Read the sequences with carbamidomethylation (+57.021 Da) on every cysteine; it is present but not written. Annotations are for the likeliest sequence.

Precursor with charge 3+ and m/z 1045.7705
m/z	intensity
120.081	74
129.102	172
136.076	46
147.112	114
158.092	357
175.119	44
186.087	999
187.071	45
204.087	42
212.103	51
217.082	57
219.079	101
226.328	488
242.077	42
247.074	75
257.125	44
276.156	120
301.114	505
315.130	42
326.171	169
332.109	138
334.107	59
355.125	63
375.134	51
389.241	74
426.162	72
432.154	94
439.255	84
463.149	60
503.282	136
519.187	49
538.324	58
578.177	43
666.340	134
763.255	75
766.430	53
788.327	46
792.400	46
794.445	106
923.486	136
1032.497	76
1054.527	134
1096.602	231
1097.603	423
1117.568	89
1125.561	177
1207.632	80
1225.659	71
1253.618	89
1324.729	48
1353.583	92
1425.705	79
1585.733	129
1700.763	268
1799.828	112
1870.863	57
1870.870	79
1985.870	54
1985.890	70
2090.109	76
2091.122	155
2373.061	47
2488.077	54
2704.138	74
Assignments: y(1) +K = 147.112, y(2) +E = 276.156, y(3) +I = 389.241, y(4) +N = 503.282, y(5) +Y = 666.340, y(6) +K = 794.445, y(7) +E = 923.486, y(8) +M = 1054.527, y(9) +A = 1125.561, y(10) +Q = 1253.618, y(12) +AT = 1425.705, y(13) +C = 1585.733, y(14) +D = 1700.763, y(15) +V = 1799.828, y(16) +A = 1870.870, y(17) +D = 1985.890, y(20) +MQQ = 2373.061, y(21) +D = 2488.077, y(23) +SE = 2704.138, b(2) +NA = 186.087, b(3) +D = 301.114, b(4) +M = 432.154, b(5) +S = 519.187, b(7) +ED = 763.255, y(1)-H2O = 129.102, a(2) = 158.092, internal AD = 187.071, internal SE = 217.082, internal MS = 219.079, internal DM = 247.074, internal QQ = 257.125, internal QDA = 315.130, internal SED = 332.109, internal DMS = 334.107, internal DMQ = 375.134, internal DMSE = 463.149, Y immonium = 136.076
Assignment: NADMSEDMQQDAVDCATQAMEKYNIEK
ID confidence: confident
Modified residues: only the fixed ones
Elemental formula: C125H199N35O51S4
Calculated monoisotopic mass: 3134.2937 Da
Backbone bonds with an ion: 22 of 26
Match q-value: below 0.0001
Species: Rattus norvegicus
Measured neutral mass: 3134.290 Da
Residues the ladder does not order: N1-A2, M8-Q10, A16-T17

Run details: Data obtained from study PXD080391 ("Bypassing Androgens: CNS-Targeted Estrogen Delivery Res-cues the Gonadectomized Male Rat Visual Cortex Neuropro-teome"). Species of origin: Rattus norvegicus. Sample conditions: strain: Brown Norway; material: visual cortex. The digestion used trypsin. Measured on Orbitrap Exploris 480.